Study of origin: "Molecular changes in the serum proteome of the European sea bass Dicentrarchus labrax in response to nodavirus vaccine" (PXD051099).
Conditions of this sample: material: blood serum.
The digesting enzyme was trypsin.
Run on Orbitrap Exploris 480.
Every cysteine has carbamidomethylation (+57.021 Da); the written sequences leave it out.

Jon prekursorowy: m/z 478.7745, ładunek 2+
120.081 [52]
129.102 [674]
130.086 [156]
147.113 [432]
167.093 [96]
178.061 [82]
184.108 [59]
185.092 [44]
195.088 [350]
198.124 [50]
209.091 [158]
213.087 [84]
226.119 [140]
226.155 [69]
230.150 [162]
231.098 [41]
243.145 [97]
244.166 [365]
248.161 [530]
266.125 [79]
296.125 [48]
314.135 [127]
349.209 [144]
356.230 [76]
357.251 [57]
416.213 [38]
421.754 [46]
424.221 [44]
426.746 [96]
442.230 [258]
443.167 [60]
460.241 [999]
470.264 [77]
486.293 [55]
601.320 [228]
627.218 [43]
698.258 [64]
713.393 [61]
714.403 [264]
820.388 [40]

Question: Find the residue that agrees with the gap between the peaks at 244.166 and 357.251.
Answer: Spacing 113.085 -> leucine or isoleucine (L/I), residue mass 113.084.

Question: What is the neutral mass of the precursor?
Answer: With 1.00728 as the proton mass, (m/z − 1.00728) × 2 = 955.534 Da.

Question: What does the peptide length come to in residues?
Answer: 8 residues in total.

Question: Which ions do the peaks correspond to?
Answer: {"y1": 147.113, "y2": 244.166, "y3": 357.251, "y5": 601.320, "b3": 356.230, "y1-H2O": 129.102, "y1-NH3": 130.086, "y2-H2O": 226.155, "precursor-NH3++": 470.264}

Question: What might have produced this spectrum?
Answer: KVQEDIPK 0.98

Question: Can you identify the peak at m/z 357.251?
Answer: The peak at m/z 357.251 belongs to y3, i.e. the last 3 residues (IPK), charge 1+.

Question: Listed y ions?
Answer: y1, y2, y3 and y5.

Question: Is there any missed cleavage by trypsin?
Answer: 1 altogether: after K1.